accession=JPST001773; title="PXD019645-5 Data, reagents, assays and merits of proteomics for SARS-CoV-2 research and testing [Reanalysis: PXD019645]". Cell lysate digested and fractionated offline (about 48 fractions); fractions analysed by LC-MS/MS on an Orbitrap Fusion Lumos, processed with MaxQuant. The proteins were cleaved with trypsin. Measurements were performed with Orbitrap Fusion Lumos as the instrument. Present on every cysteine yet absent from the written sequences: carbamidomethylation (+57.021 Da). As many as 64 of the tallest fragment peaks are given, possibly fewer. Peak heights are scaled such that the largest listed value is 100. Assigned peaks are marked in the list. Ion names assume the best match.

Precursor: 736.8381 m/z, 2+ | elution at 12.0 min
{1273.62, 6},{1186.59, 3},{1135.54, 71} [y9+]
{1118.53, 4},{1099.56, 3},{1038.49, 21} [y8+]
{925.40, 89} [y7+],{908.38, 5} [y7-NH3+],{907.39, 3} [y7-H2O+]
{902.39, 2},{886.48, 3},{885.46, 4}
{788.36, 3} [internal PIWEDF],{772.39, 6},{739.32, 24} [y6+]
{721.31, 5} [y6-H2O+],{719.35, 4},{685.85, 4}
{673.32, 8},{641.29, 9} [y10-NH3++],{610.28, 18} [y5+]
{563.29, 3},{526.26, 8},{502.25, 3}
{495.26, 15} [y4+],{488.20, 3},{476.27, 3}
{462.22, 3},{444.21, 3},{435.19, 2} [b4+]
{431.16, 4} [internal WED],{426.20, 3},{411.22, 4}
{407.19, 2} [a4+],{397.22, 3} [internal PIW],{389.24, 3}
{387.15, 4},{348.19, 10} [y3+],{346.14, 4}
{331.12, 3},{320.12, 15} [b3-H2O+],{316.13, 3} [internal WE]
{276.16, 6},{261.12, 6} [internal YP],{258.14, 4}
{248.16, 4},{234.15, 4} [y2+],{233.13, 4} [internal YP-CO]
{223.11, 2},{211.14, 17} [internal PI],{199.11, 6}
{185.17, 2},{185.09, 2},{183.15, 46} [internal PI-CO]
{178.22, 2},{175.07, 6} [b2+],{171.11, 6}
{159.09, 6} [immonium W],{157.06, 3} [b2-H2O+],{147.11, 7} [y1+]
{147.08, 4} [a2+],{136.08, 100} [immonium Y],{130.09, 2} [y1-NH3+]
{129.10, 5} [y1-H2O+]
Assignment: SSYPIWEDFNSK
Est. probability: 99%
Alternatives: none in contention
Elemental formula: C68H93N15O22 | Calculated monoisotopic mass: 1471.6620 Da | Error: -0.2 ppm | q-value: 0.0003 | Precursor neutral mass: 1471.662 Da | Stretches of unproven order: none